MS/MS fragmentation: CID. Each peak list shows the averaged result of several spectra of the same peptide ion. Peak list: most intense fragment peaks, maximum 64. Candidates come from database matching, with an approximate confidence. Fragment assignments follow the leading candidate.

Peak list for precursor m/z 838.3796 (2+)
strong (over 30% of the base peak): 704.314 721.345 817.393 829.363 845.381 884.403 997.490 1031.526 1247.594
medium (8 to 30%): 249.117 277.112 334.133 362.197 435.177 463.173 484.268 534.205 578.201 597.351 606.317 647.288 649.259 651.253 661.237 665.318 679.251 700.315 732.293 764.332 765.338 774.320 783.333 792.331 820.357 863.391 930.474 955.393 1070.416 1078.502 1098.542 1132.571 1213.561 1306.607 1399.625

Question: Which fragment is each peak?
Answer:
362.197: y3 +QSK
606.317: y5 +LM
721.345: y6 +D
884.403: y7 +Y
997.490: y8 +L
1098.542: y9 +T
1213.561: y10 +D
1399.625: y12 +GE
700.315: y12++
277.112: b2 +FE
334.133: b3 +G
463.173: b4 +E
578.201: b5 +D
679.251: b6 +T
792.331: b7 +L
955.393: b8 +Y
1070.416: b9 +D
704.314: y6-NH3
661.237: b6-H2O
774.320: b7-H2O
249.117: a2
435.177: a4
651.253: a6
764.332: a7
829.363: p-H2O++

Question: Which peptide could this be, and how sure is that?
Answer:
#1 FEGEDTLYDLMQSK | 99%

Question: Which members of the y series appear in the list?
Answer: y3, y5, y6, y7, y8, y9, y10 and y12.

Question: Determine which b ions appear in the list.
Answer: b2, b3, b4, b5, b6, b7, b8 and b9.

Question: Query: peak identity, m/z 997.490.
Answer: You are looking at y8 at m/z 997.490, which corresponds to the last 8 residues (LYDLMQSK), charge 1+.